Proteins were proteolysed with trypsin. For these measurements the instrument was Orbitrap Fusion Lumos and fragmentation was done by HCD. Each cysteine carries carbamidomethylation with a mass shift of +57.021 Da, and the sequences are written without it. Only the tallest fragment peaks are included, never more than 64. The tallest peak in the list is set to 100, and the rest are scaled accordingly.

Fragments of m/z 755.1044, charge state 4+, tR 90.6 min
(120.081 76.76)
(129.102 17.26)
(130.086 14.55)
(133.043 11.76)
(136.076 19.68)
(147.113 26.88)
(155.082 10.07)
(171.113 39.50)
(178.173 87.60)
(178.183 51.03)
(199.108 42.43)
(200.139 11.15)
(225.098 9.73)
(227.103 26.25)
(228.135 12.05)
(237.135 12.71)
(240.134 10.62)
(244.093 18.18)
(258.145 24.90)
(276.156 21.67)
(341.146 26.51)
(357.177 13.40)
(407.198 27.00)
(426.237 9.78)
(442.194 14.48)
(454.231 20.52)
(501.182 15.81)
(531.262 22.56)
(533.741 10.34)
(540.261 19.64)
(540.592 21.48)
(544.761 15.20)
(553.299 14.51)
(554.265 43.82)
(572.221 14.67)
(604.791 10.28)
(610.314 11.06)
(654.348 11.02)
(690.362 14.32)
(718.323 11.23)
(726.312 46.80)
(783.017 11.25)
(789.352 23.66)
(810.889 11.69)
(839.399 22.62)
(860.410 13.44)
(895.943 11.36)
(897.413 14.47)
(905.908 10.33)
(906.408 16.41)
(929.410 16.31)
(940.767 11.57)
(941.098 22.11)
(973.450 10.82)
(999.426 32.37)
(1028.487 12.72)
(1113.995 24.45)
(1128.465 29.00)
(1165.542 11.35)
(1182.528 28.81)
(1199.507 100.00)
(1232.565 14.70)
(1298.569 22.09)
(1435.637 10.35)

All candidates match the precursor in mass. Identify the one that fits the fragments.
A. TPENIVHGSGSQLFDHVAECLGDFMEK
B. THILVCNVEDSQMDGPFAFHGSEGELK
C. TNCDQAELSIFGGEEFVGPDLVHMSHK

The answer is TPENIVHGSGSQLFDHVAECLGDFMEK, option A.

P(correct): 99%
Interpreted peaks: immonium F (120.081), y1-H2O (129.102), y1-NH3 (130.086), immonium C(cam) (133.043), y1 (147.113), a2 (171.113), b2 (199.108), internal NI-CO (200.139), internal PE (227.103), internal NI (228.135), internal VH (237.135), internal EN (244.093), y2-H2O (258.145), y2 (276.156), internal PEN (341.146), internal ENI (357.177), y3 (407.198), b4 (442.194), internal PENI (454.231), b11++ (540.261), internal PENIV (553.299), y4 (554.265), b6 (654.348), internal PENIVH (690.362), y12++ (718.323), y6 (726.312), y7 (839.399), b16++ (860.410), y24+++ (897.413), y15++ (905.908), y15++ 13C (906.408), y8 (999.426), y20++ (1113.995), y9 (1128.465), y21++ (1182.528), y10 (1199.507), b23++ (1232.565), y11 (1298.569), y12 (1435.637)